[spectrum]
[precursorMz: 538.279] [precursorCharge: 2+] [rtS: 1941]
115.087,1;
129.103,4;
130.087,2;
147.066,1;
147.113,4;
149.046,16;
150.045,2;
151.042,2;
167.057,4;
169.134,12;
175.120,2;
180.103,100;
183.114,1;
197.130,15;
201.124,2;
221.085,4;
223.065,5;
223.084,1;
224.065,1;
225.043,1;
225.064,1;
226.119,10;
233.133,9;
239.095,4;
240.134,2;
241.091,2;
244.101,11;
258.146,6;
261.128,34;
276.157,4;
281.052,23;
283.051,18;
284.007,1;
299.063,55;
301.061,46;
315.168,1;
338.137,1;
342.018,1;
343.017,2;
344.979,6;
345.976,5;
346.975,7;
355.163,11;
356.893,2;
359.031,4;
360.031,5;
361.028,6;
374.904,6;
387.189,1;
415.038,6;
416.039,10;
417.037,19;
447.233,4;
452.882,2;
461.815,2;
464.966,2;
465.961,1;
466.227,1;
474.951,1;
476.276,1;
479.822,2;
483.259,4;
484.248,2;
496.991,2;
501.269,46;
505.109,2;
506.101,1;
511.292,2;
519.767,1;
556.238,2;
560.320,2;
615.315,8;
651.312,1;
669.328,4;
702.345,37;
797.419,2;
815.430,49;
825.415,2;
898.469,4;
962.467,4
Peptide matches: {"LM(+15.99)ISNPQEK": "high, 99%"}
PTMs: oxidation on M2; Monoisotopic mass: 1074.5379 Da; Share of listed intensity explained: 36%; Cleavages seen: 7 of 8; From protein: Kinesin-like protein KIF18A (KIF18A, Q8NI77); Residues: 409-417; Taxon: Homo sapiens; Observed mass: 1074.543 Da
Marked peaks:
129.103: y1-H2O
130.087: y1-NH3
147.113: y1
197.130: b2-CH4SO
233.133: a2
258.146: y2-H2O
261.128: b2
276.157: y2
315.168: int(ISN)
355.163: int(PQE)
387.189: y3-NH3
483.259: y4-H2O
501.269: y4
511.292: b5-CH4SO
615.315: y5
702.345: y6
797.419: y7-H2O
815.430: y7
898.469: y8-CH4SO
962.467: y8

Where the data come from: Biological source: Homo sapiens. Protease for the digest: trypsin. Fragmentation: HCD.